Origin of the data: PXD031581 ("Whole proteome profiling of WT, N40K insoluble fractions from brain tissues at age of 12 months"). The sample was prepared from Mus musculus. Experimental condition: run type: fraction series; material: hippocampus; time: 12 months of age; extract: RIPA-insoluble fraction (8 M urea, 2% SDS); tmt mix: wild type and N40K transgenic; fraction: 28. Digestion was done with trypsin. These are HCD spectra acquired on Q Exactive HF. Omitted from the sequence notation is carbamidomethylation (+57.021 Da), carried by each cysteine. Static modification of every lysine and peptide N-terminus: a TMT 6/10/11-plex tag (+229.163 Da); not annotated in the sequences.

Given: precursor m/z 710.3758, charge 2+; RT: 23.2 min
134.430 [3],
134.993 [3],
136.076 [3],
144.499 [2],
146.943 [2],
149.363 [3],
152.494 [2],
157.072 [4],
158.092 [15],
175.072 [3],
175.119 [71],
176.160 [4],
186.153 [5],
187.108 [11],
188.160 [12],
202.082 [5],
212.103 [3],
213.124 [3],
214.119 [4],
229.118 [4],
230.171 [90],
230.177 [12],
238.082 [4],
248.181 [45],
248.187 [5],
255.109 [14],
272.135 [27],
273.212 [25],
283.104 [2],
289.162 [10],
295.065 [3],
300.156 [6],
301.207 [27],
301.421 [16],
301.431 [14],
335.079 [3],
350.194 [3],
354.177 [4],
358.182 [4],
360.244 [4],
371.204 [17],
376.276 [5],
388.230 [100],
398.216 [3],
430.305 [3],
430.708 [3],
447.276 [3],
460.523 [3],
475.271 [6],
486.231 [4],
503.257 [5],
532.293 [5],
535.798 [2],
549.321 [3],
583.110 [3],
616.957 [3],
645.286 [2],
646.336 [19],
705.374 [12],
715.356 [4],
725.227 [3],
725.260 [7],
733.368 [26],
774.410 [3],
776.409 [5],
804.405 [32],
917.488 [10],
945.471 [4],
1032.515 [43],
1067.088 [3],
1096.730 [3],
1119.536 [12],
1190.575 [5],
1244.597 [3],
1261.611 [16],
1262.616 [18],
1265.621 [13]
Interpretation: ASSGNSALDVNR, probability 0.99
Modified residues: only the fixed ones
Precursor error: +3.8 ppm
Intensity explained: 67%
Cleavages seen: 10 of 11
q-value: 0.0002
Protein: PDZ domain-containing protein 4 (Pdzd4, Q9QY39)
Protein positions: 385-396
Protein's organism: Mus musculus
Marked peaks:
y1-17: 158.092
SS internal: 175.072
y1: 175.119
NS internal: 202.082
VN internal: 214.119
LD internal: 229.118
cleaved tag: 230.171
y2-17: 272.135
a1: 273.212
y2: 289.162
ALD internal: 300.156
b1: 301.207
a2: 360.244
y3-17: 371.204
y3: 388.230
a3: 447.276
b3: 475.271
y4-17: 486.231
y4: 503.257
b4: 532.293
b5: 646.336
a6: 705.374
b6-18: 715.356
b6: 733.368
y7: 774.410
a7: 776.409
b7: 804.405
b8: 917.488
y9: 945.471
b9: 1032.515
y11: 1119.536